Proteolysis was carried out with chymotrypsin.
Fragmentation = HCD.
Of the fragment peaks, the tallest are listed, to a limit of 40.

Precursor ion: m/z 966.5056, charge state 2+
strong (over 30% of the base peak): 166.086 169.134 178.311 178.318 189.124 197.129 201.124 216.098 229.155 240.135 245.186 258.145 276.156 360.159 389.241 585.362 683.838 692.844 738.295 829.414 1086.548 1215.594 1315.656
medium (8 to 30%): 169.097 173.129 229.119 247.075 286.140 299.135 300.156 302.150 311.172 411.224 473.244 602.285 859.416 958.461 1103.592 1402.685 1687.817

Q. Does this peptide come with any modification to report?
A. No, none to report.

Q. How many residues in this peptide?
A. Number of residues: 17.

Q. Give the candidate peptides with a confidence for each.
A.
1. MDLIEQVEKQTSVADLL (99%)

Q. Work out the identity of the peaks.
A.
m/z 240.135: internal SVA-H2O
m/z 245.186: y_2
m/z 247.075: b_2
m/z 258.145: internal SVA
m/z 286.140: internal VAD
m/z 300.156: internal ADL
m/z 360.159: b_3
m/z 473.244: b_4
m/z 602.285: b_5
m/z 692.844: b_12-H2O²⁺
m/z 829.414: b_7
m/z 958.461: b_8
m/z 1086.548: b_9
m/z 1103.592: y_10
m/z 1315.656: b_11
m/z 1402.685: b_12
m/z 1687.817: b_15

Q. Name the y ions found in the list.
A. y2 and y10.

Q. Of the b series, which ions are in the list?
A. b2, b3, b4, b5, b7, b8, b9, b11, b12 and b15.